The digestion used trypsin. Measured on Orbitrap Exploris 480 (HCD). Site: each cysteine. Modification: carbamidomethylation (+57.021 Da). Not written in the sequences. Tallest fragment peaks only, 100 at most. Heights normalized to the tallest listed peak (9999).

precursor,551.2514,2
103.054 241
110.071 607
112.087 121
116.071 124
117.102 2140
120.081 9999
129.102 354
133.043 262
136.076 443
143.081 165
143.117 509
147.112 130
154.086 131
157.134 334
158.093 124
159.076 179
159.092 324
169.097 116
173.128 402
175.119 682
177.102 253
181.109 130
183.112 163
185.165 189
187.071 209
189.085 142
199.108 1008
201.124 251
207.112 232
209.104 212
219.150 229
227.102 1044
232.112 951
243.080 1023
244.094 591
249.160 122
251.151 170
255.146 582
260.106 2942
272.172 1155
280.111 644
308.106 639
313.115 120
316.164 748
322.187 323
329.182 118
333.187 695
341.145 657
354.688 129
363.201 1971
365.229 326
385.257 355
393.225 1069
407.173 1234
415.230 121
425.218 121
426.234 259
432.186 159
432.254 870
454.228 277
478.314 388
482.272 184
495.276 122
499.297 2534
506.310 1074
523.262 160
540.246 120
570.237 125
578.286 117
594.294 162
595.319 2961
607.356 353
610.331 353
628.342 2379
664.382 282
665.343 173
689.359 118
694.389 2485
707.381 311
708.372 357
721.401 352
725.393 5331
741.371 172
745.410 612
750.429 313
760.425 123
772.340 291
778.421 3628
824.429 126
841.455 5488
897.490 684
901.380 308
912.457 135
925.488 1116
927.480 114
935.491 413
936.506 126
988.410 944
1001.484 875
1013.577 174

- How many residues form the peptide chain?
  The peptide has 9 residues.

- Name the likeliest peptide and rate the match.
  ISETMDFMK
ID confidence: 98%
Also possible: none found

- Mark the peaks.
  120.081 [Imm-F], 988.410 [y8], 173.128 [a2], 129.102 [y1-H2O], 901.380 [y7], 772.340 [y6], 201.124 [b2], 183.112 [b2-H2O], 147.112 [y1], 425.218 [y3], 540.246 [y4]
Another precursor seems to contribute: ALAHITGGGFPENIPR/3 at m/z 550.63, with 175.119 [y1], 272.172 [y2], 385.257 [y3], 393.225 [b4], 499.297 [y4], 506.310 [b5], 607.356 [b6], 628.342 [y5], 721.401 [b8], 725.393 [y6], 778.421 [b9], 925.488 [b10]